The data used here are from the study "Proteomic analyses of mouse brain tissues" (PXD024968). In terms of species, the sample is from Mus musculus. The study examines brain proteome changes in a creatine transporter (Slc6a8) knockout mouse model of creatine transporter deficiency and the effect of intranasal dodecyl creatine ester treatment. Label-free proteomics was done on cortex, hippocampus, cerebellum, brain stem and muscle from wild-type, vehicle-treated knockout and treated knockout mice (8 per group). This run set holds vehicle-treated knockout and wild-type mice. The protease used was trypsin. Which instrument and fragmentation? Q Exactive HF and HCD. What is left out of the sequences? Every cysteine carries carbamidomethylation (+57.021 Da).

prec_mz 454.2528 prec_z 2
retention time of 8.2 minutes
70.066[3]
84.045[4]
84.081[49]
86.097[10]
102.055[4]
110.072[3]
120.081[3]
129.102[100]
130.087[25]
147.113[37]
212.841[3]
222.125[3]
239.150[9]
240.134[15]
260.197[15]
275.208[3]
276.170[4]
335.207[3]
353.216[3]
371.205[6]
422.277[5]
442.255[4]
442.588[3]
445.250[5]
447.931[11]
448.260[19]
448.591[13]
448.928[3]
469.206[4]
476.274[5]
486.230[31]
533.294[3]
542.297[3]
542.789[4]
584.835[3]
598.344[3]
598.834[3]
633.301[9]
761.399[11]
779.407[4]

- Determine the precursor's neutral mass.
  Evaluating 2 × (m/z − 1.00728) gives 906.491 Da.

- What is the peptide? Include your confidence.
  RVDDFKK
Assignment confidence: 99%
Alternative assignments: n/a

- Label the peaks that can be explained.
  * 129.10 = y_1-H2O
* 84.08 = immonium K-NH3
* 147.11 = y_1
* 486.23 = b_4
* 130.09 = y_1-NH3
* 761.40 = b_6
* 633.30 = b_5
* 239.15 = b_2-NH3
* 371.21 = b_3
* 422.28 = y_3
* 445.25 = prec-H2O^2+
* 469.21 = b_4-NH3
* 120.08 = immonium F
* 275.21 = y_2

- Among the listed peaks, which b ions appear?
  b3, b4, b5 and b6.